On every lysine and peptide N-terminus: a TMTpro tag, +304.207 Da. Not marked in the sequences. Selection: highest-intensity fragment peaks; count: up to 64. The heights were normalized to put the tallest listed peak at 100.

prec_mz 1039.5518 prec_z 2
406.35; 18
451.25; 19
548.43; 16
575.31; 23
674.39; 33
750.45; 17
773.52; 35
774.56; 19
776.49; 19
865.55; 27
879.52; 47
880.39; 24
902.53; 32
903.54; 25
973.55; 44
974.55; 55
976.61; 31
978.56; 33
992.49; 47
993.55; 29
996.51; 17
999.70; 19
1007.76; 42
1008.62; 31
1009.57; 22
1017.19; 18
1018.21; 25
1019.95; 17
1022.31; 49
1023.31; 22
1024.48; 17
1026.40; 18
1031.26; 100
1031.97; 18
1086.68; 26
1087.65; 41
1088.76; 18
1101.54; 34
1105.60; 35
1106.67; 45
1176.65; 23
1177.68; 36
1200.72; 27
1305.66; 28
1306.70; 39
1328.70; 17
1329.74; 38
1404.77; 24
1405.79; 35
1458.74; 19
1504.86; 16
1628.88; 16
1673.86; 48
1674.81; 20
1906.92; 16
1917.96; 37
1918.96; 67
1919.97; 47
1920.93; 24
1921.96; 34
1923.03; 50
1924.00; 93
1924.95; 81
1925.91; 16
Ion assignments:
b6-H2O 974.55
b5 879.52
b6 992.49
y9 973.55
b7-H2O 1087.65
b7 1105.60
y7 773.52
y6 674.39
y8 902.53
b6 M+1 993.55
b9 1305.66
y10 1086.68
b10 1404.77
b5 M+1 880.39
y5 575.31
b8 1176.65
y7 M+1 774.56
b1 406.35
b7-H2O M+1 1088.76
y12 1328.70
b4 750.45
Sequences that fit:
* TSQEELLAEVVQGQSR, 99%
Mods: only the fixed ones
Formula: C81[13C]7H149N23[15N]2O32
Theoretical neutral mass: 2077.0976 Da
Precursor mass error: -4.1 ppm
Matched intensity: 31%
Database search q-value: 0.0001
Measured neutral mass: 2077.089 Da
Order not shown by the fragments: S2-E4, Q12-R16

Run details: The sample comes from Homo sapiens. Recorded for this sample: strain: HEK293T; material: cultured cells; extract: AHA-labelled newly synthesized proteins, streptavidin enrichment. Digestion was done with trypsin. The fragmentation method was CID, and the measurements were made on Orbitrap Fusion Lumos. Fragment masses are of low resolution, good to about 0.5 m/z.